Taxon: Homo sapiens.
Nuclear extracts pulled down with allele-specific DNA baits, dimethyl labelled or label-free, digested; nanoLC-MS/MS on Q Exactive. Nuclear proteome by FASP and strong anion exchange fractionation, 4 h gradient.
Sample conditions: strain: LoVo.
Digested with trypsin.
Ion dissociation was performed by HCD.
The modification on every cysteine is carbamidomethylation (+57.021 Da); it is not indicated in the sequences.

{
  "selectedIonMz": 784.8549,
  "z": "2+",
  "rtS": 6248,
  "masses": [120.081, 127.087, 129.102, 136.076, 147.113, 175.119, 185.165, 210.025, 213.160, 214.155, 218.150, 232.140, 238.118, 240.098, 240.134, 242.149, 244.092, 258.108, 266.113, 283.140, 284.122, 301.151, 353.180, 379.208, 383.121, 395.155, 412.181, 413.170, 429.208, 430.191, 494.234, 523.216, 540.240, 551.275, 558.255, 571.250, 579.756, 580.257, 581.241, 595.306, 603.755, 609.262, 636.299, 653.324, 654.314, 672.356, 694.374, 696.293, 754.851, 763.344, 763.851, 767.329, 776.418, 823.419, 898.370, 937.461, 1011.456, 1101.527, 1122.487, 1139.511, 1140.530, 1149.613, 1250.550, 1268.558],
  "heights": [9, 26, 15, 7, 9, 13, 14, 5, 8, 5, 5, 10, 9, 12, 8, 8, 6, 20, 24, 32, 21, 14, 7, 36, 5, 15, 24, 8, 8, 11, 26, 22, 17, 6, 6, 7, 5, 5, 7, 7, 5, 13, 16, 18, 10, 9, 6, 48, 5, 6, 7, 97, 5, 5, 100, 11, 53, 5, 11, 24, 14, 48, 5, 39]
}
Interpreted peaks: y1 = 175.119 | y2 = 232.140 | y3 = 379.208 | y4 = 494.234 | y5 = 609.262 | y6 = 696.293 | y7 = 767.329 | y8 = 898.370 | y9 = 1011.456 | y10 = 1139.511 | y11 = 1268.558 | b2 = 301.151 | b3 = 430.191 | b4 = 558.255 | y10-NH3 = 1122.487 | y11-H2O = 1250.550 | b2-H2O = 283.140 | b2-NH3 = 284.122 | b3-H2O = 412.181 | b3-NH3 = 413.170 | b4-H2O = 540.240 | b5-H2O = 653.324 | b5-NH3 = 654.314 | internal-QL-CO = 214.155 | internal-EQ-H2O = 240.098 | internal-QL = 242.149 | internal-EQ = 258.108 | imm. F = 120.081
Best match: (carb)-EKEQLMASDDFGR [very strong]
Modifications: carbamylation on the N-terminus | Theoretical neutral mass: 1567.6937 Da | Intensity explained: 65% | Bonds covered: 11 of 12 | Source protein: Spectrin alpha chain, non-erythrocytic 1 (SPTAN1, Q13813) | Position in protein: 273-285 | Neutral mass: 1567.695 Da | Residues whose order the peaks leave open: E1-K2